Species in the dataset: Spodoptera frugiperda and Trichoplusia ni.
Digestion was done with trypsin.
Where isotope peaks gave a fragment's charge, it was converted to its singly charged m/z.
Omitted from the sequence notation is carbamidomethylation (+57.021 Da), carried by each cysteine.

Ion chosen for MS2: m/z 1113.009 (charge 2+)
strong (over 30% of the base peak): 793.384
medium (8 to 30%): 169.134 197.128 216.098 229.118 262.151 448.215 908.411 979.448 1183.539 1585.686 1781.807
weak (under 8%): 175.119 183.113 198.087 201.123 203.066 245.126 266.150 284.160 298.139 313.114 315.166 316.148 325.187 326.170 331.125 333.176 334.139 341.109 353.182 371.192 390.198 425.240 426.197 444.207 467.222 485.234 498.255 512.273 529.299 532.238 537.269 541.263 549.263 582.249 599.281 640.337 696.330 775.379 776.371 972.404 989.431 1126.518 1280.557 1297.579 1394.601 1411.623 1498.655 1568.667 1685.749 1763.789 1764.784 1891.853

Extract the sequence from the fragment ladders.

From precursor m/z 1113.009 and charge 2+, the neutral mass comes to 2224.003 Da.

Reading from the C-terminal end, the y series starts at water plus a proton (19.018):
y1 175.119: +156.101 = R
y2 262.151: +87.032 = S
y? 448.215: +186.064 = a gap that fits W, or A + D, or E + G (order open)
y? 549.263: +101.048 = T
y? 696.330: +147.067 = F
y? 793.384: +97.054 = P
y? 908.411: +115.027 = D
y? 979.448: +71.037 = A
y? 1126.518: +147.070 = F
y? 1183.539: +57.021 = G
y? 1297.579: +114.040 = N
y? 1411.623: +114.044 = N
y? 1498.655: +87.032 = S
y? 1585.686: +87.031 = S
y? 1781.807: +196.121 = a gap that fits P + V (order open)
Remaining mass between the last y ion and MH+: 443.20 = an unresolved gap

b series (read from the N-terminus; start 1.007, a proton):
b2 229.118: +228.111 = a gap that fits D + L/I, or E + V, or M + P (order open)
b3 316.148: +87.030 = S
b4 444.207: +128.059 = Q
b5 541.263: +97.056 = P

Joining the ladders at b 541.263 and y 1585.686: 99.07 = V

So far the sequence reads [228.111 Da]SQPVSSNNGFADPFT[186.064 Da]SR, with masses in place of the unread parts.

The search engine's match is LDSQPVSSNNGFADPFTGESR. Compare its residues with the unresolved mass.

- LD: calculated 228.111, observed 228.111
- GE: calculated 186.064, observed 186.064
The whole peptide comes to 2224.003 Da, against 2224.003 measured.

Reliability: almost certain, 99%
Assigned peaks:
ion	m/z
y1 +R	175.119
y2 +S	262.151
y4 +GE	448.215
y5 +T	549.263
y6 +F	696.330
y7 +P	793.384
y8 +D	908.411
y9 +A	979.448
y10 +F	1126.518
y11 +G	1183.539
y12 +N	1297.579
y13 +N	1411.623
y14 +S	1498.655
y15 +S	1585.686
y17 +PV	1781.807
b2 +LD	229.118
b3 +S	316.148
b4 +Q	444.207
b5 +P	541.263
y2-NH3	245.126
y5-NH3	532.238
y7-H2O	775.379
y12-NH3	1280.557
y13-NH3	1394.601
y15-NH3	1568.667
y17-H2O	1763.789
y17-NH3	1764.784
y18-H2O	1891.853
b3-H2O	298.139
b4-H2O	426.197
a2	201.123
internal PV-CO	169.134
internal PV	197.128
internal SQ-H2O	198.087
internal DS	203.066
internal SQ	216.098
internal PVS-H2O	266.150
internal PVS	284.160
internal DSQ-H2O	313.114
internal QPV	325.187
internal DSQ	331.125
internal FAD	334.139
internal PVSS	371.192
internal PVSSN	485.234
internal PVSSNN	599.281